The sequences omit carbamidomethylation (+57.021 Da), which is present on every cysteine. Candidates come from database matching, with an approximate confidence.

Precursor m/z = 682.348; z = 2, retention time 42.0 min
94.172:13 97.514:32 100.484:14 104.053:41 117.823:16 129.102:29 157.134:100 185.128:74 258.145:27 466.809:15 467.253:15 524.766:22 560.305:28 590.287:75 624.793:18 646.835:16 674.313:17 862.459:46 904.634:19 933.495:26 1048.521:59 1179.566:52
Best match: ALMDASSKQGVEK
Estimated probability: 99%
Close rivals: -
Formula: C56H98N16O21S
Monoisotopic mass: 1362.6813 Da
Explained intensity: 81%
Bonds covered: 6 of 12
Neutral mass: 1362.681 Da
Assigned peaks:
94.172 13 none
97.514 32 none
100.484 14 none
104.053 41 M immonium
117.823 16 none
129.102 29 y1-18
157.134 100 a2
185.128 74 b2
258.145 27 y2-18
466.809 15 none
467.253 15 y9(2+)
524.766 22 y10(2+)
560.305 28 y5
590.287 75 y11(2+)
624.793 18 none
646.835 16 y12(2+)
674.313 17 none
862.459 46 y8
904.634 19 none
933.495 26 y9
1048.521 59 y10
1179.566 52 y11

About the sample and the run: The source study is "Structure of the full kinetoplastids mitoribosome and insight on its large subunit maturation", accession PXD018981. The study's record names Leishmania tarentolae and Trypanosoma cruzi cruzi. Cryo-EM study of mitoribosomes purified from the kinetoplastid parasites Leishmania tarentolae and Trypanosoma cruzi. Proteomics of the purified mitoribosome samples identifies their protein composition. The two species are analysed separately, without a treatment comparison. enzyme=trypsin. The mass spectrometer used for acquisition was Q Exactive.